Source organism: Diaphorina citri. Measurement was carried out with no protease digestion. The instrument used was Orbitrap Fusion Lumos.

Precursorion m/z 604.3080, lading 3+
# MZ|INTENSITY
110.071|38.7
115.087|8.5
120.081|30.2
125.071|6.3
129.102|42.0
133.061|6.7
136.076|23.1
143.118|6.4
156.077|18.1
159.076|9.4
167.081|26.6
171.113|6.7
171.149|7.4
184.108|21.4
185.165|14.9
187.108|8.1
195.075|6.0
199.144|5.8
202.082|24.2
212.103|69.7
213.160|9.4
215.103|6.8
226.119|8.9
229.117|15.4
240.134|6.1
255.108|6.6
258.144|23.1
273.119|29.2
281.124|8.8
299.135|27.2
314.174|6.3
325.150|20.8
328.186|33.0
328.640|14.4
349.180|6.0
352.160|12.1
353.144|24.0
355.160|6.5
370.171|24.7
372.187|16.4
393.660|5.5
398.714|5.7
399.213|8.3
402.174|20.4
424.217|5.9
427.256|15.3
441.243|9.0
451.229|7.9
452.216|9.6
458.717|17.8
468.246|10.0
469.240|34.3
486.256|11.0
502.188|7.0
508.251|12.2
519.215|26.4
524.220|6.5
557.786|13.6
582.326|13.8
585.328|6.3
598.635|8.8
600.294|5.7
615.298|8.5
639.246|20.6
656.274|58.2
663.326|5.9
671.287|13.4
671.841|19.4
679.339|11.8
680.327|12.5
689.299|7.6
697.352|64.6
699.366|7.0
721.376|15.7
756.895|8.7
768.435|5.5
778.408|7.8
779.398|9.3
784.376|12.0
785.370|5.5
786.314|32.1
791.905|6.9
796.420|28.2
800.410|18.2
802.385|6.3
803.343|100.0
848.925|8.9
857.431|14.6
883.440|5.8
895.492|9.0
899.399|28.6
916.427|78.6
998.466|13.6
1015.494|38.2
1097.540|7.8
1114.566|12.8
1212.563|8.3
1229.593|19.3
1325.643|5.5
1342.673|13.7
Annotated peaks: 110.071 -> Imm-H | 120.081 -> Imm-F | 133.061 -> y1 | 143.118 -> AV-CO internal | 159.076 -> SA internal | 171.113 -> AV internal | 171.149 -> VV-CO internal | 184.108 -> a2 | 185.165 -> VL-CO internal | 187.108 -> DV-CO internal | 195.075 -> b2-NH3 | 199.144 -> VV internal | 202.082 -> NS internal | 212.103 -> b2 | 213.160 -> VL internal | 215.103 -> DV internal | 229.117 -> LD internal | 240.134 -> SAV-H2O internal | 255.108 -> NSA-H2O internal | 258.144 -> SAV internal | 273.119 -> NSA internal | 281.124 -> b3-H2O | 299.135 -> b3 | 314.174 -> DVV internal | 328.186 -> VLD internal | 328.640 -> y5++ | 352.160 -> b4-H2O | 353.144 -> b4-NH3 | 370.171 -> b4 | 372.187 -> NSAV internal | 393.660 -> y6-NH3++ | 402.174 -> y6++ | 427.256 -> VLDV internal | 441.243 -> a5 | 451.229 -> b5-H2O | 452.216 -> b5-NH3 | 458.717 -> y7++ | 469.240 -> b5 | 502.188 -> y4-NH3 | 508.251 -> y8++ | 519.215 -> y4 | 524.220 -> HRDD internal | 557.786 -> y9++ | 582.326 -> b6 | 598.635 -> parent-NH3+++ | 615.298 -> y10++ | 639.246 -> y5-NH3 | 656.274 -> y5 | 663.326 -> y11-NH3++ | 671.841 -> y11++ | 679.339 -> b7-H2O | 680.327 -> b7-NH3 | 697.352 -> b7 | 721.376 -> y12++ | 756.895 -> y13++ | 778.408 -> b8-H2O | 779.398 -> b8-NH3 | 786.314 -> y6-NH3 | 796.420 -> b8 | 800.410 -> y14++ | 803.343 -> y6 | 848.925 -> y15-NH3++ | 857.431 -> y15++ | 895.492 -> b9 | 899.399 -> y7-NH3 | 916.427 -> y7 | 998.466 -> y8-NH3 | 1015.494 -> y8 | 1097.540 -> y9-NH3 | 1114.566 -> y9 | 1212.563 -> y10-NH3 | 1229.593 -> y10 | 1325.643 -> y11-NH3 | 1342.673 -> y11
Peptide call: PNSAVLDVVIFHRDDN, very strong
Molecular formula: C79H123N23O26; Calculated mass: 1809.9010 Da; Precursor mass error: +0.7 ppm; Share of listed intensity explained: 83%; Cleavages seen: 13 of 15; From protein: Allergen Cr-PI (LOC103514781, A0A1S4EI64); Species: Diaphorina citri; Neutral mass: 1809.902 Da; Stretches of unproven order: R13-D15